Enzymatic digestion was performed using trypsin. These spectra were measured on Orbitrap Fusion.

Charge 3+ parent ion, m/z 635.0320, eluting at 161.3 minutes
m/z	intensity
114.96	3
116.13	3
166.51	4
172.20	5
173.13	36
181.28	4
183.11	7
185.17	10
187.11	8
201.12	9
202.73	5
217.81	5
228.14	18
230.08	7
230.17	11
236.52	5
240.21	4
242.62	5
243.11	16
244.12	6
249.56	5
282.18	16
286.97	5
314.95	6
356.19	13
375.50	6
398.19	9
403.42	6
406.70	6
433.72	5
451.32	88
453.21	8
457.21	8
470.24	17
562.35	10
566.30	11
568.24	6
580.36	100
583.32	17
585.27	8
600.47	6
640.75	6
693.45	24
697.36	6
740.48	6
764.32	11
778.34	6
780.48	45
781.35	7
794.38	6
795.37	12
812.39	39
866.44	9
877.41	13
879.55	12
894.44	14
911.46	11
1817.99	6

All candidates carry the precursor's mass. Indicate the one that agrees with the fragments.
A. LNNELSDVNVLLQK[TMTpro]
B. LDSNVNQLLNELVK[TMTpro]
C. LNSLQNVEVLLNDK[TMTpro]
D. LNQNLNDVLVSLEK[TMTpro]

D

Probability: 0.99
Interpreted peaks: int(SL-CO) 173.13 | int(SL-H2O) 183.11 | int(VS) 187.11 | int(SL) 201.12 | b2 228.14 | int(ND) 230.08 | int(NQ) 243.11 | b3 356.19 | y1 451.32 | b4-NH3 453.21 | int(NLND) 457.21 | b4 470.24 | y2-H2O 562.35 | b5-NH3 566.30 | y2 580.36 | b5 583.32 | y3 693.45 | b6 697.36 | y4 780.48 | b7-H2O 794.38 | b7-NH3 795.37 | b7 812.39 | y5 879.55 | b8-NH3 894.44 | b8 911.46